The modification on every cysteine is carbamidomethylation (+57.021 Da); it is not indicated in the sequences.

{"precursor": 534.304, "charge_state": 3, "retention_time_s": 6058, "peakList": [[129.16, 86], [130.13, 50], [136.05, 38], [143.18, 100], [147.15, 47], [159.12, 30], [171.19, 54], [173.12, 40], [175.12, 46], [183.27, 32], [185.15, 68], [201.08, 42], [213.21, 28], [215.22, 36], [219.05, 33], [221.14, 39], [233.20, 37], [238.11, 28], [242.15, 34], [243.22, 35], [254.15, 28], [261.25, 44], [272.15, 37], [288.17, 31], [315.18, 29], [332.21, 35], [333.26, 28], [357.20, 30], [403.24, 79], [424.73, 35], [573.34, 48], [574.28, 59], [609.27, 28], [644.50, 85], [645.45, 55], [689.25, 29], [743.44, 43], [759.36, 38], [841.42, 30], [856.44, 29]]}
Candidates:
* LFAATPSAVVAAVAANK - near certain
Elemental formula: C73H121N19O21
Intensity explained: 33%
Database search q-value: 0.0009
Species: Prymnesium parvum
Measured neutral mass: 1599.890 Da
Peak assignments: 129.16 y1-H2O; 147.15 y1; 233.20 a2; 261.25 y2 or b2; 315.18 y3-NH3; 332.21 y3 or b3; 403.24 y4 or b4; 573.34 y6; 644.50 y7; 743.44 y8; 759.36 b8

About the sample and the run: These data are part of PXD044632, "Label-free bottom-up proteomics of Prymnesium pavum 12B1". The sample derives from Prymnesium parvum. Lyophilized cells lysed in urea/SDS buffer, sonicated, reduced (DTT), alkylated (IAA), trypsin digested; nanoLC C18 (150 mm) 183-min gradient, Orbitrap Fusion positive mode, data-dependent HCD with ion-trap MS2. The sample: strain: 12B1; material: lyophilized cell pellet; extract: tryptic peptides (urea/SDS lysate). The enzyme used for digestion was trypsin. MS instrument: Orbitrap Fusion | fragmentation: HCD. Fragment tolerance: 0.5 m/z.